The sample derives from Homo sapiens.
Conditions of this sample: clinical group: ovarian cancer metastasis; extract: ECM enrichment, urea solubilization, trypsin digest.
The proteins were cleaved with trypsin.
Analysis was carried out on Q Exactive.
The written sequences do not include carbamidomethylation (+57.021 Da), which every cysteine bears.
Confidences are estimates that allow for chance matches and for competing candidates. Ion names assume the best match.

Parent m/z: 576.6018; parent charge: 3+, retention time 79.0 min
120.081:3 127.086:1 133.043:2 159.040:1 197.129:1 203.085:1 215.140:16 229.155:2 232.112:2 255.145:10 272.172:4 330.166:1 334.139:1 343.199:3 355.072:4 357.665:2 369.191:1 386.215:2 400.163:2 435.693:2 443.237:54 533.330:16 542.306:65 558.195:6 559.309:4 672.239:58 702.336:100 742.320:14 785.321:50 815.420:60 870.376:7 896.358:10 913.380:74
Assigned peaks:
272.17: y2 +PR
386.22: y3 +N
443.24: y4 +G
542.31: y5 +V
702.34: y6 +C
815.42: y7 +L
159.04: b1 +(+43.01)-D
558.20: b4 +FDH
672.24: b5 +N
785.32: b6 +L
913.38: b7 +Q
255.15: y2-NH3
369.19: y3-NH3
896.36: b7-NH3
400.16: internal-FDH
120.08: Imm-F
133.04: Imm-C(cam)
Peptide: (+43.01)-DFDHNLQLCVGNPR
Confidence: very likely
Chemical formula: C72H110N24O24S; Monoisotopic mass: 1726.7846 Da; Mass error: -0.6 ppm; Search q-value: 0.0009; Protein: Chymase (CMA1, P23946); Residues: 180-193; Observed mass: 1726.784 Da